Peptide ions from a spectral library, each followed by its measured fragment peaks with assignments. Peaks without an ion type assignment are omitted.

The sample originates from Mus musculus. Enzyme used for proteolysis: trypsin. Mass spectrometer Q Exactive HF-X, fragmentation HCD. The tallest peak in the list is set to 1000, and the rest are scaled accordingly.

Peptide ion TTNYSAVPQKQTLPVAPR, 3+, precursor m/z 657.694
136.08=334 = imm. Y;158.09=137 = y1-17;
175.12=1000 = y1;185.09=118 = b2-18;
203.10=175 = b2;343.21=110 = y3;
539.33=913 = y5;617.87=576 = y11^2;
746.44=143 = y14^2;753.46=177 = y7;
881.52=214 = y8;1234.73=386 = y11
Estimated probability: 0.99

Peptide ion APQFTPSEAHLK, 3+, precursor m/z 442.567
110.07=626 = imm. H;120.08=1000 = imm. F;
129.10=812 = y1-18;373.19=93 = internal PQF;
391.21=180 = y7^2;397.26=137 = y3;
468.30=105 = y4;474.24=112 = internal PQFT;
527.26=51 = b5-18;545.27=108 = b5;
597.34=121 = y5;684.37=211 = y6;
781.42=187 = y7;882.47=28 = y8;
1029.53=23 = y9
Estimated probability: 0.99